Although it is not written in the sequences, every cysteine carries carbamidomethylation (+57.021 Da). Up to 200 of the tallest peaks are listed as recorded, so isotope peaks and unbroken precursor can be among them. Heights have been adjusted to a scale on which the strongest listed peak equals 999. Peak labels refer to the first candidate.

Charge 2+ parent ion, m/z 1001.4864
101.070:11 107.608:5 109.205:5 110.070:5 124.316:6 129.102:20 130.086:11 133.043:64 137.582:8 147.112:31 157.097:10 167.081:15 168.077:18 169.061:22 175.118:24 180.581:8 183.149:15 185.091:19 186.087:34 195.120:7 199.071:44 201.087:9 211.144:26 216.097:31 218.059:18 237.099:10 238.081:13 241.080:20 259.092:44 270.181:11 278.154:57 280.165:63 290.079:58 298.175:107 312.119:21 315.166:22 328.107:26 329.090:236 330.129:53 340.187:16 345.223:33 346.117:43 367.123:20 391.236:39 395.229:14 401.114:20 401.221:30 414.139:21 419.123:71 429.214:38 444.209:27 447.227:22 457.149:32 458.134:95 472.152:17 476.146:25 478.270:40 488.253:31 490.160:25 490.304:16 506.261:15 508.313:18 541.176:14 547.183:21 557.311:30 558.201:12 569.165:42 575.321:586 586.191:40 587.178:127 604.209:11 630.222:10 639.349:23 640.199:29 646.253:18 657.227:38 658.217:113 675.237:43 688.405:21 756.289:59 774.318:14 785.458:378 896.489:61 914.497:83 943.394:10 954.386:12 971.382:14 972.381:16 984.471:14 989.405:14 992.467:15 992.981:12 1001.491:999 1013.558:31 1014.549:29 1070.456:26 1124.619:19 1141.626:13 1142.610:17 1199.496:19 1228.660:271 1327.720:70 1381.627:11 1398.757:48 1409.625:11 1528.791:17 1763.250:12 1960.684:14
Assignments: 147.112: y1 +K, 278.154: y2 +M, 391.236: y3 +L, 478.270: y4 +S, 575.321: y5 +P, 688.405: y6 +L, 785.458: y7 +P, 914.497: y8 +E, 1013.558: y9 +V, 1141.626: y10 +Q, 1228.660: y11 +S, 1327.720: y12 +V, 1398.757: y13 +A, 186.087: b2 +QG, 346.117: b3 +C, 604.209: b5 +EE, 675.237: b6 +A, 774.318: b7 +V, 989.405: b9 +SQ, 129.102: y1-H2O, 130.086: y1-NH3, 557.311: y5-H2O, 896.489: y8-H2O, 168.077: b2-H2O, 169.061: b2-NH3, 328.107: b3-H2O, 329.090: b3-NH3, 457.149: b4-H2O, 458.134: b4-NH3, 586.191: b5-H2O, 587.178: b5-NH3, 657.227: b6-H2O, 658.217: b6-NH3, 756.289: b7-H2O, 971.382: b9-H2O, 972.381: b9-NH3, 1070.456: b10-H2O, 1199.496: b11-H2O, 1409.625: b13-H2O, 101.070: a1, 992.467: prec-H2O^2, 992.981: prec-NH3^2, 157.097: internal PS-CO, 167.081: internal PS-H2O, 183.149: internal PL-CO, 185.091: internal PS, 201.087: internal EA, 211.144: internal PL, 216.097: internal SQ, 218.059: internal GC, 241.080: internal EE-H2O, 259.092: internal EE, 280.165: internal LPS-H2O, 290.079: internal CE, 298.175: internal LPS, 312.119: internal EEA-H2O, 315.166: internal VSQ, 330.129: internal EEA, 340.187: internal EPL, 395.229: internal PLPS, 401.114: internal CEE-H2O, 419.123: internal CEE, 429.214: internal PSLM, 444.209: internal SQVE, 476.146: internal GCEE, 490.160: internal CEEA, 508.313: internal PLPSL, 639.349: internal PLPSLM, 133.043: imm(C(cam))
Likeliest peptide: QGCEEAVSQVEPLPSLMK
Posterior probability: 99%
Next best: -
Modifications: only the fixed ones
Precursor mass error: +1.8 ppm
Explained intensity: 69%
Precursor neutral mass: 2000.958 Da
Residues whose order the peaks leave open: Q1-G2

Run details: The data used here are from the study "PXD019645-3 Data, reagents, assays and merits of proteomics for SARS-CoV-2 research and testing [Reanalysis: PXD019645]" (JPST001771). Sample details: material: cells. Proteins were digested with trypsin. Instrument: Orbitrap Fusion Lumos.